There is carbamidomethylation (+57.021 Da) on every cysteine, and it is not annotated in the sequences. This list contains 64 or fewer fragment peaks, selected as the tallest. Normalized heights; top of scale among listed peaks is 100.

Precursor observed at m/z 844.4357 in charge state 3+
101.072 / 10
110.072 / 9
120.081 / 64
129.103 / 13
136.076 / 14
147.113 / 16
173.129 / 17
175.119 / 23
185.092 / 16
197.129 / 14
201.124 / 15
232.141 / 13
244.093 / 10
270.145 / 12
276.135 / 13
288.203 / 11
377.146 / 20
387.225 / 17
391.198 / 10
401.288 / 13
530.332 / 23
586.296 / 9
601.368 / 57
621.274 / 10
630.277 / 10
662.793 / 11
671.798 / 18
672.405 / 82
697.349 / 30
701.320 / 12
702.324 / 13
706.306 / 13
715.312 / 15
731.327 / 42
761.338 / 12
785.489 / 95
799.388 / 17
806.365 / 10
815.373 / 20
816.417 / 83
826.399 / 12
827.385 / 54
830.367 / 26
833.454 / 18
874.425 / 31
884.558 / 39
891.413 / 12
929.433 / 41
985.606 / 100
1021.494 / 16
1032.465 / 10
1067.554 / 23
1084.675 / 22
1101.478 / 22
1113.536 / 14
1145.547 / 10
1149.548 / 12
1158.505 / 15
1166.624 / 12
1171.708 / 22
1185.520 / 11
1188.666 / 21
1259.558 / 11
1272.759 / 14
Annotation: y1 = 175.119, y2 = 288.203, y3 = 401.288, y4 = 530.332, y5 = 601.368, y6 = 672.405, y7 = 785.489, y8 = 884.558, y9 = 985.606, y10 = 1084.675, y11 = 1171.708, y12 = 1272.759, b5 = 586.296, b6 = 701.320, b7 = 830.367, b8 = 929.433, b10 = 1101.478, b11 = 1158.505, b12 = 1259.558, b12++ = 630.277, b12-H2O++ = 621.274, b13-H2O++ = 671.798, b14-H2O++ = 715.312, b16-H2O++ = 815.373, internal VT-CO = 173.129, internal VT = 201.124, internal QD = 244.093, internal SVTV = 387.225, Imm-Q = 101.072
Putative peptide: SRVQDDEVGDGTTSVTVLAAELLR [0.99]
Molecular formula: C105H179N31O41; Bonds covered: 18 of 23; Species: Homo sapiens; Order taken from the database: S1-D5, G9-D10

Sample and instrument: Species sampled: Homo sapiens. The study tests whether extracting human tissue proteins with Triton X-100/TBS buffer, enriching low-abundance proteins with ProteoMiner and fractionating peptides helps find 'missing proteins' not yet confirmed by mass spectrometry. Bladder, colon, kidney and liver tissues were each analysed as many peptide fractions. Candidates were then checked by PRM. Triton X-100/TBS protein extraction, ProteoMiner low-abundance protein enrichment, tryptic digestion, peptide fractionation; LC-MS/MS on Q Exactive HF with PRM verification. Sample details: material: bladder tissue; method: LC-MS/MS, Q Exactive HF. Method used for fragmentation: HCD.